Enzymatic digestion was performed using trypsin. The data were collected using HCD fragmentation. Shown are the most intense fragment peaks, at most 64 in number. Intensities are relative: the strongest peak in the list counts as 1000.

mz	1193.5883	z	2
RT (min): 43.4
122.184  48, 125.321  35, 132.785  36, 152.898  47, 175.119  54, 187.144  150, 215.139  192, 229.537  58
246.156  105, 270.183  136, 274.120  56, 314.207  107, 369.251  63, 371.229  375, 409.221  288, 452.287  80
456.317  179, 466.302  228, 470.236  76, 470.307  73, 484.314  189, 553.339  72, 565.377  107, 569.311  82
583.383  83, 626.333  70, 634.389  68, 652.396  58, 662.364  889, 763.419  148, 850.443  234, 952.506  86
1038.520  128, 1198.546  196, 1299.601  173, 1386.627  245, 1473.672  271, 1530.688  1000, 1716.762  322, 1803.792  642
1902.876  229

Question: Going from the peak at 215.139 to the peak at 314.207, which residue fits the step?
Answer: With a residue mass of 99.068, valine (V) matches the gap of 99.068.

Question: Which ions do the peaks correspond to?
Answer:
mz,ion
175.12,y1 +R
246.16,y2 +A
409.22,y3 +Y
662.36,y6 +PGV
763.42,y7 +T
850.44,y8 +S
1038.52,y10 +ST
1198.55,y11 +C[+57.0215]
1299.60,y12 +T
1386.63,y13 +S
1473.67,y14 +S
1530.69,y15 +G
1716.76,y16 +W
1803.79,y17 +S
1902.88,y18 +V
215.14,b2 +TL
314.21,b3 +V
371.23,b4 +G
484.31,b5 +I
583.38,b6 +V
466.30,b5-H2O
565.38,b6-H2O
652.40,b7-H2O
187.14,a2
456.32,a5
270.18,int(LVG)
274.12,int(SW)
369.25,int(VGIV)

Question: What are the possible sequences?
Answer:
1. TLVGIVSWGSSTC[+57.0215]STSTPGVYAR | 99%

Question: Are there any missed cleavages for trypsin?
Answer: None present.

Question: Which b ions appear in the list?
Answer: b2, b3, b4, b5 and b6.

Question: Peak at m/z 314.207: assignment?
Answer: Peak m/z 314.207 -> b3: the first 3 residues (TLV), charge 1+.

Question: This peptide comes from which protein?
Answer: Chymotrypsinogen A (P00766, Bos taurus), residues 208 to 230; number of other genes with the same peptide: 2.